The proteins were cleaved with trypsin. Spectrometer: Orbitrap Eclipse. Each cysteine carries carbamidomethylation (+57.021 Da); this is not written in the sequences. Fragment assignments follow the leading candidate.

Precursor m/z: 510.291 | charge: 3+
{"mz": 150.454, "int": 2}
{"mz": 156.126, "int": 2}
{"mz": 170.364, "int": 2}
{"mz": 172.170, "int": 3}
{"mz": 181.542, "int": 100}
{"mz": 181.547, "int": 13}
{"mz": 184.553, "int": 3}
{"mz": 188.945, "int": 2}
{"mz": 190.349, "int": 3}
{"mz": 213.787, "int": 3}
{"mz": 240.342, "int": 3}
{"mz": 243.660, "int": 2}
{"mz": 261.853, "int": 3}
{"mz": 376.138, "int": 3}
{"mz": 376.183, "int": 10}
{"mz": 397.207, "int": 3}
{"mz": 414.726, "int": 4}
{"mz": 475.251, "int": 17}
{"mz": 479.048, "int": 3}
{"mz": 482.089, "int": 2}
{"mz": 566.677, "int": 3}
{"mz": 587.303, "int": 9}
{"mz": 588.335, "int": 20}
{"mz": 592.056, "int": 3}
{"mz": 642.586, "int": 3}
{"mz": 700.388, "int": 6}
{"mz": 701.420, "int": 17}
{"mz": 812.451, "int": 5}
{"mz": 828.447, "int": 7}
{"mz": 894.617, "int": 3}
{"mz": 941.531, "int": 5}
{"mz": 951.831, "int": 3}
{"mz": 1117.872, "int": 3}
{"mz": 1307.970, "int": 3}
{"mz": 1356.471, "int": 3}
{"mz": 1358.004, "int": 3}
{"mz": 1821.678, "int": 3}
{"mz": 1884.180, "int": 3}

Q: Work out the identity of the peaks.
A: 376.183 = y3 +NDK, 475.251 = y4 +V, 588.335 = y5 +I, 701.420 = y6 +L, 587.303 = b5, 700.388 = b6 +L, 828.447 = b7 +Q, 414.726 = b7^2, 941.531 = b8 +L, 812.451 = y7-NH3

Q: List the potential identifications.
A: SKIEELQLIVNDK
Posterior probability: 99%

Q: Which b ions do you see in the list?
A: b5, b6, b7 and b8.

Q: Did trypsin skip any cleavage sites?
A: 1 (after K2).